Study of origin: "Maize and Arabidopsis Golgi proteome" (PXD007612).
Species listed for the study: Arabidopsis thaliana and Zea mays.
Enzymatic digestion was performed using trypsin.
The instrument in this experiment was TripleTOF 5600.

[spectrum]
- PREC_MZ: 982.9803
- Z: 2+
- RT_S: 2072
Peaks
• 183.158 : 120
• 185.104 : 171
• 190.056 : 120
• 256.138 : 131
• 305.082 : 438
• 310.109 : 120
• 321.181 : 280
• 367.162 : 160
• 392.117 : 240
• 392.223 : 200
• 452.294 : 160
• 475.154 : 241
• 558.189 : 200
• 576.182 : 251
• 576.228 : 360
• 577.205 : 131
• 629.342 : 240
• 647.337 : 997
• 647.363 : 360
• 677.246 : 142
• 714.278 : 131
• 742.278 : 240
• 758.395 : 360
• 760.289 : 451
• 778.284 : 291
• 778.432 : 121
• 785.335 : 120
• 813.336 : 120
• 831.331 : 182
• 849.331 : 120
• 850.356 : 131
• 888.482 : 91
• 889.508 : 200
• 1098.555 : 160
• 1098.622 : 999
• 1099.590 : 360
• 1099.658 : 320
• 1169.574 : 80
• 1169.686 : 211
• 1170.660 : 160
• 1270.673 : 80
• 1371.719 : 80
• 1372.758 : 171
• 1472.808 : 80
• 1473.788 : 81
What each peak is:
b1+ 190.056
b2+ 305.082
y3+ 321.181
b3+ 392.117
y4+ 392.223
internal-PLLQ 452.294
b4-H2O+ 475.154
b5-H2O+ 576.182
y7-H2O+ 629.342
y7+ 647.337
b6-H2O+ 677.246
y8-NH3+ 758.395
b7-H2O+ 778.284
y16-H2O++ 778.432
b8-H2O+ 849.331
y9+ 888.482
y11+ 1098.622
y12+ 1169.686
y13+ 1270.673
y14+ 1371.719
y15+ 1472.808
y15+ 13C 1473.788
Leading candidate: [Acetyl]-M[Oxidation]DSTTTTAPLLQPSAASSK 99%
Calculated monoisotopic mass: 1963.9408 Da
Bond coverage: 12 of 18
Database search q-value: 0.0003
Protein: Protein DETOXIFICATION (DTX40_6, A0A3L6DW83)
Location: 1-19
Species: Zea mays
Precursor neutral mass: 1963.946 Da